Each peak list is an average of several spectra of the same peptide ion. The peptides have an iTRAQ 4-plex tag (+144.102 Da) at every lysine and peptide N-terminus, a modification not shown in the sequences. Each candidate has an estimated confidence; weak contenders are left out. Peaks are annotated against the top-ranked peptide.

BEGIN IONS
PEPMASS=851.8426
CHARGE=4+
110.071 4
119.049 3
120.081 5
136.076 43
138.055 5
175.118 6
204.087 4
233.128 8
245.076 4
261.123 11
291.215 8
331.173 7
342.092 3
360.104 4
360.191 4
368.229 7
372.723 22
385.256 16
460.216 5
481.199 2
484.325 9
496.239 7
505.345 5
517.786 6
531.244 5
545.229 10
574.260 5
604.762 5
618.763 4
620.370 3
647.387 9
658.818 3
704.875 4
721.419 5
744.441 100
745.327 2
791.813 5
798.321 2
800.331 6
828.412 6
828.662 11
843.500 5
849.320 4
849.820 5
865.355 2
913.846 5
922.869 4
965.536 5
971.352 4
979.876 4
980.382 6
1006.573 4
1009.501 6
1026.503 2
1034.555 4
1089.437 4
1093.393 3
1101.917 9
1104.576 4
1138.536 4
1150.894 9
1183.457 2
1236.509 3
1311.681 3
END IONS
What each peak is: [(136.076, "immonium Y"), (175.118, "y1"), (233.128, "int(PY-CO)"), (245.076, "int(DE)"), (261.123, "int(PY)"), (331.173, "b2"), (342.092, "int(DED-H2O)"), (360.104, "int(DED)"), (360.191, "int(YVP)"), (368.229, "y3-NH3"), (372.723, "y6 2+"), (385.256, "y3"), (460.216, "b3"), (484.325, "y4"), (647.387, "y5"), (744.441, "y6"), (791.813, "b14-H3PO4 2+"), (843.500, "y7"), (849.320, "b15-H3PO4 2+"), (849.820, "b15-H3PO4 2+ isotope"), (913.846, "b16-H3PO4 2+"), (971.352, "b17-H3PO4 2+"), (1006.573, "y8"), (1093.393, "b19-H3PO4 2+"), (1104.576, "y9-NH3")]
Peptide candidates:
- ADEAT[+79.9663]AGGSRS[+79.9663]EDEDEDDEDYVPYVPLR 0.40
- ADEAT[+79.9663]AGGS[+79.9663]RSEDEDEDDEDYVPYVPLR 0.40
- ADEATAGGS[+79.9663]RS[+79.9663]EDEDEDDEDYVPYVPLR 0.20
Positional isomers that this scan does not fully resolve.
Protein: Probable ATP-dependent RNA helicase DDX41 (Ddx41, Q91VN6)
Organism: Mus musculus

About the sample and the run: The biological source of the sample is Mus musculus. Fragmentation used: HCD.